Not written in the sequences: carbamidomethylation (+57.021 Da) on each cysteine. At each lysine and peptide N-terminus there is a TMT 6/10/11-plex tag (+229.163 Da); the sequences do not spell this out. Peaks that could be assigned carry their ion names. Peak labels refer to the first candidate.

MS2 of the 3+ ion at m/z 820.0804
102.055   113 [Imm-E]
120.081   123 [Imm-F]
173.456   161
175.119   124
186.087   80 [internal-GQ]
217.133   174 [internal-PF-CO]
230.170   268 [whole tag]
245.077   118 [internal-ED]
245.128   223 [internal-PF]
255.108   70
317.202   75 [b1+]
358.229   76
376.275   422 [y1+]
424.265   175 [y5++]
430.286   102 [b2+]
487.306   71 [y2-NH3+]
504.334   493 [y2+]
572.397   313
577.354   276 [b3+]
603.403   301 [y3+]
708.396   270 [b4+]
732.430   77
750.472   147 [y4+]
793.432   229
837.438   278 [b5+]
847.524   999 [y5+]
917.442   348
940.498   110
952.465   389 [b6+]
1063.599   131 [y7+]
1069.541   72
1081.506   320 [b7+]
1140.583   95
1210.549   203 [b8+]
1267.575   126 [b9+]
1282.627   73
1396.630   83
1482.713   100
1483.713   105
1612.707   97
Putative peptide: SLFMEDEEGQSEPFVQK [99%]
PTMs: only the fixed ones | Formula: C103[13C]8H170N22[15N]2O36S | Calculated monoisotopic mass: 2457.2139 Da | Mass error: +2.2 ppm | Intensity explained: 73% | Bonds covered: 15 of 16 | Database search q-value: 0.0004 | From protein: Translin-associated factor X-interacting protein 1 (TSNAXIP1, Q2TAA8) | Location: 539-555 | Stretches of unproven order: S11-E12

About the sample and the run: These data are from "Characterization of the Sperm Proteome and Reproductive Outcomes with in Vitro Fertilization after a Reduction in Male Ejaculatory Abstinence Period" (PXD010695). The sample under study is from Homo sapiens. Proteolysis was carried out with trypsin. The peptide ions were fragmented by HCD; the mass spectrometer was Orbitrap Fusion.